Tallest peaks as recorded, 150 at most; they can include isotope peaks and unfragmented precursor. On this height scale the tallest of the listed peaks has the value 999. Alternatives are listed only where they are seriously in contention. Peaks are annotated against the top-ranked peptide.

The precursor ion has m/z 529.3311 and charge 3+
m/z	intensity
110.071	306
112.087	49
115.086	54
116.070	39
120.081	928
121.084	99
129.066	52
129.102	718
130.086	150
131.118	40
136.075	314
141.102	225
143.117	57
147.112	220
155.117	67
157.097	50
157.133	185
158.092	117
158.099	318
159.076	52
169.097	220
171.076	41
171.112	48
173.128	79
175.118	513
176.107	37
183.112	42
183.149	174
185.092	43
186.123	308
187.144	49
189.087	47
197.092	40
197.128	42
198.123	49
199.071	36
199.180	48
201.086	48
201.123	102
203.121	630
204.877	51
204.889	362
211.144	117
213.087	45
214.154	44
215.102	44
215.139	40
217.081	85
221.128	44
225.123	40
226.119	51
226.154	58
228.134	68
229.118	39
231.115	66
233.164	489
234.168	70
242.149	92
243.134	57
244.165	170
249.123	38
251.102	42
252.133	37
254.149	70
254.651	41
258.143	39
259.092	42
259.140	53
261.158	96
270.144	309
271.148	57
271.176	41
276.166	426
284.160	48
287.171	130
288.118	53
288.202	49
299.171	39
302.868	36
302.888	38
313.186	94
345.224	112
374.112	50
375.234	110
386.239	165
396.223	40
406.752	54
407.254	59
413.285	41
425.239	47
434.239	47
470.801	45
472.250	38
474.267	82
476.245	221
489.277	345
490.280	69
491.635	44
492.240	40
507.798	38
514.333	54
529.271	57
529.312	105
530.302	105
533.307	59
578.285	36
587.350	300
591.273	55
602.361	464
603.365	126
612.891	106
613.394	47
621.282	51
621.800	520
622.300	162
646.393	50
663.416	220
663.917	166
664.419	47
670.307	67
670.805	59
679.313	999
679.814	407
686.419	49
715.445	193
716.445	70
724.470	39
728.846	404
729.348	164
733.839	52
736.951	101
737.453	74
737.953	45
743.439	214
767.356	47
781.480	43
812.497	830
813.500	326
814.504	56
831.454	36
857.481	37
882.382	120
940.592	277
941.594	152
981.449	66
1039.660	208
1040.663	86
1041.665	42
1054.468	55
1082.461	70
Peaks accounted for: 112.087 imm R-17, 120.081 imm F, 121.084 imm F 13C, 158.092 y1-17, 175.118 y1, 233.164 a2, 234.168 a2 13C, 261.158 b2, 271.176 y2-17, 288.202 y2, 375.234 y3, 386.239 int(TK(cam)V), 406.752 y7^2, 413.285 int(K(cam)VK), 434.239 int(FTK(cam)), 470.801 y8^2, 472.250 y4-17, 489.277 y4, 490.280 y4 13C, 491.635 y12^3, 514.333 int(TK(cam)VK), 533.307 int(FTK(cam)V), 602.361 y5, 603.365 y5 13C, 612.891 y10^2, 613.394 y10^2 13C, 646.393 b5, 663.416 y11^2, 663.917 y11^2 13C, 664.419 y11^2 13C2, 715.445 y6, 716.445 y6 13C, 736.951 y12^2, 737.453 y12^2 13C, 737.953 y12^2 13C2, 812.497 y7, 813.500 y7 13C, 814.504 y7 13C2, 940.592 y8, 941.594 y8 13C, 1039.660 y9, 1040.663 y9 13C, 1041.665 y9 13C2
Best hit: LFTK(cam)VKPLLNSIR
Est. probability: 0.90
Elemental formula: C74H128N20O18; Precursor mass error: -0.0 ppm; Share of listed intensity explained: 36%; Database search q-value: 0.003; Protein match: Myosin-9 (Myh9, Q8VDD5); Position in protein: 830-842; Measured neutral mass: 1584.971 Da; Stretches of unproven order: none

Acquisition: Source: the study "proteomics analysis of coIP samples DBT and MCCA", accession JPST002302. Sample origin: Mus musculus. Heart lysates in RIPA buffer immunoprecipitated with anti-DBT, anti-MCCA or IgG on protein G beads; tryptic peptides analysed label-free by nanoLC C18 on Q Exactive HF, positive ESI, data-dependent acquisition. Proteolysis was carried out with trypsin. Fragmented by HCD.